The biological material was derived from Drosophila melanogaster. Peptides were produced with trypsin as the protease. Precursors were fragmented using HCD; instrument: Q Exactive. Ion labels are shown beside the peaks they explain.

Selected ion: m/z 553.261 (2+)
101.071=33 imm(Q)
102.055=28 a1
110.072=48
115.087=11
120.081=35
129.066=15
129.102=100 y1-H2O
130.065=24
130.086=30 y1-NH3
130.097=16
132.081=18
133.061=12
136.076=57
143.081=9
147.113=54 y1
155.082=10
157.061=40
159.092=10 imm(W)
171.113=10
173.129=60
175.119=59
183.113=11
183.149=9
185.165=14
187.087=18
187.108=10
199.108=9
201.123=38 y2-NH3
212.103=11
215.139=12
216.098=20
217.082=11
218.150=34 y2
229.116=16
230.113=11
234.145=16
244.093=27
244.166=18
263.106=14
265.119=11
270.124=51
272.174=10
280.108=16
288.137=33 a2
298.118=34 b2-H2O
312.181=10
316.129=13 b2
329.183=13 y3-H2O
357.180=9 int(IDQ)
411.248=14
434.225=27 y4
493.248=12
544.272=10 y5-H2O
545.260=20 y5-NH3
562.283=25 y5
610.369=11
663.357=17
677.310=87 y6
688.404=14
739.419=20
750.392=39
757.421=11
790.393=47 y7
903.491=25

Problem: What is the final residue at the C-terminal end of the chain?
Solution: Lysine, written K.

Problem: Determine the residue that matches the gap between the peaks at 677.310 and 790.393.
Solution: Difference 113.083, in line with leucine or isoleucine (L/I) (residue mass 113.084).

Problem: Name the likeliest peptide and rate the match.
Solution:
1. EWIDQSEAK, 0.99

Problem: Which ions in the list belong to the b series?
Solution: b2.

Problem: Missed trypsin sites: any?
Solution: Zero.

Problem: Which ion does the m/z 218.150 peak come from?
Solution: The peak at m/z 218.150 belongs to y2, i.e. the last 2 residues (AK), charge 1+.

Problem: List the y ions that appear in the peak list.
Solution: y1, y2, y4, y5, y6 and y7.